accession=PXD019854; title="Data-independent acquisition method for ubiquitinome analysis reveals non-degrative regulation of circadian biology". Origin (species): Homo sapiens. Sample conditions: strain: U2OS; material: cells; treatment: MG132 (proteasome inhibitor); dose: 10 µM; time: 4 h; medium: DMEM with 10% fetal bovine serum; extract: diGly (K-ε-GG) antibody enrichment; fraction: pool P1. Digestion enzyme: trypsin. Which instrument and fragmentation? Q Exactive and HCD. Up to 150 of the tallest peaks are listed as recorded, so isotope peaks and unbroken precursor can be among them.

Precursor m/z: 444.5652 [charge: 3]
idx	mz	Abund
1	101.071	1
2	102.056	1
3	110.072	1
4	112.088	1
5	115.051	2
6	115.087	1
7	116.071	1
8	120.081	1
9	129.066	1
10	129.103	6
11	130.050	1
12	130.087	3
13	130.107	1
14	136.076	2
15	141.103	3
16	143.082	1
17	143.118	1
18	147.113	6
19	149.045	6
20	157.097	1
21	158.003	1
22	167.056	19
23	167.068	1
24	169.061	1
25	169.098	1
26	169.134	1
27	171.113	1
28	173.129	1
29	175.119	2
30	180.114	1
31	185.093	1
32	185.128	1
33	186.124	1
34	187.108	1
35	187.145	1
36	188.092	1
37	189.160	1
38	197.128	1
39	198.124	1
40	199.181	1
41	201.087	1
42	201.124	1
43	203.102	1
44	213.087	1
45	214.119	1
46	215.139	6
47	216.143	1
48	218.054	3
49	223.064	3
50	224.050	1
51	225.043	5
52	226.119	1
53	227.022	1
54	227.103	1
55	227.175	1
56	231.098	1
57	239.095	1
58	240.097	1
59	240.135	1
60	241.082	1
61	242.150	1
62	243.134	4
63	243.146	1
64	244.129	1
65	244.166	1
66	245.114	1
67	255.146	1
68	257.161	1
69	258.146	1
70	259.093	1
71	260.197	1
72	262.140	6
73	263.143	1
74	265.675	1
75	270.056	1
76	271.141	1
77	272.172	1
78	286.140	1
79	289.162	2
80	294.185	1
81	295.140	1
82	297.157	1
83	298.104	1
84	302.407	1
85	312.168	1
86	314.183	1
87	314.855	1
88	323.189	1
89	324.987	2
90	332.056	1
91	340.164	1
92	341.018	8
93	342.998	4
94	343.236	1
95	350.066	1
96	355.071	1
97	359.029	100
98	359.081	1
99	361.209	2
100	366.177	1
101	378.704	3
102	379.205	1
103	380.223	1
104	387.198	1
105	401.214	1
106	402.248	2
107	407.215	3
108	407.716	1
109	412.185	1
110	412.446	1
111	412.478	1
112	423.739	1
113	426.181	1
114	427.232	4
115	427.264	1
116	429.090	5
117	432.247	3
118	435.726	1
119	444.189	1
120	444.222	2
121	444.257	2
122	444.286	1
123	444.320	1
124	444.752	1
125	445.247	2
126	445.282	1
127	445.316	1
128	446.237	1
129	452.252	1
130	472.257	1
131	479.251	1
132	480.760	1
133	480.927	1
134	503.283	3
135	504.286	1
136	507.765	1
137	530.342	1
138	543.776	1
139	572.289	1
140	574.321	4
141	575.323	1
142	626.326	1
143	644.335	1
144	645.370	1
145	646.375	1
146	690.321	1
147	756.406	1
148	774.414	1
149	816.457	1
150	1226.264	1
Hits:
1. IEEGSK[GG]AAAVDK (confident)
Modified residues: a diglycine remnant of ubiquitin on K6 | Chemical formula: C55H94N16O22 | Mass error: +0.7 ppm | Bonds covered: 10 of 11 | Observed mass: 1330.674 Da
Identified fragments:
E immonium	102.056
y1-H2O	129.103
y1-NH3	130.087
y1-H2O 13C	130.107
y1	147.113
a2	215.139
a2 13C	216.143
b2	243.134
y2-H2O	244.129
y2-NH3	245.114
y2	262.140
y2 13C	263.143
y3	361.209
y4	432.247
y8++	452.252
y9++	480.760
y5	503.283
y5 13C	504.286
y6	574.321
y6 13C	575.323
y7	816.457